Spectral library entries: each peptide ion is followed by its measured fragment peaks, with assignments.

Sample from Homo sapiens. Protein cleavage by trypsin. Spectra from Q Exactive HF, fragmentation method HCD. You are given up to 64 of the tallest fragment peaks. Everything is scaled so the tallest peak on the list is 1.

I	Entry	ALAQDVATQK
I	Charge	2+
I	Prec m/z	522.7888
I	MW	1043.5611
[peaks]
  (120.08 0.02)
  (129.10 0.09) y(1)-H2O
  (130.09 0.04) y(1)-NH3
  (147.11 0.09) y(1)
  (155.08 0.02)
  (157.13 1.00) a(2)
  (166.05 0.02)
  (175.12 0.01)
  (183.08 0.06)
  (185.13 0.60) b(2)
  (200.10 0.14) int(AQ)
  (205.66 0.04)
  (211.14 0.02)
  (215.10 0.03) int(DV)
  (229.12 0.01)
  (230.11 0.04) int(TQ)
  (240.13 0.03)
  (244.09 0.03) int(QD)
  (256.17 0.08) b(3)
  (257.16 0.04) y(2)-H2O
  (258.15 0.06) y(2)-NH3
  (273.19 0.03)
  (275.17 0.08) y(2)
  (283.14 0.02) int(ATQ-H2O)
  (286.14 0.04) int(DVA)
  (294.18 0.08)
  (298.10 0.02)
  (298.14 0.02)
  (301.15 0.01) int(ATQ)
  (304.02 0.02)
  (313.19 0.02) int(LAQ)
  (315.13 0.10) int(AQD)
  (326.14 0.02)
  (343.16 0.02) int(QDV)
  (369.18 0.03)
  (376.22 0.19) y(3)
  (386.20 0.09) y(7)-H2O 2+
  (387.19 0.02) int(DVAT)
  (395.21 0.02) y(7) 2+
  (397.17 0.04)
  (413.21 0.02)
  (413.70 0.02)
  (414.20 0.04) int(AQDV)
  (422.21 0.02) y(8)-NH3 2+
  (429.25 0.05) y(4)-H2O
  (447.26 0.20) y(4)
  (480.21 0.02)
  (485.24 0.02)
  (497.24 0.02)
  (498.22 0.02)
  (515.25 0.02)
  (528.32 0.02) y(5)-H2O
  (546.32 0.16) y(5)
  (643.34 0.02) y(6)-H2O
  (661.35 0.37) y(6)
  (661.42 0.01)
  (696.33 0.02)
  (771.40 0.03) y(7)-H2O
  (772.38 0.18) y(7)-NH3
  (789.41 0.18) y(7)
  (825.41 0.02)
  (842.44 0.03) y(8)-H2O
  (843.42 0.05) y(8)-NH3
  (860.45 0.54) y(8)
Assignment confidence: secure, 99%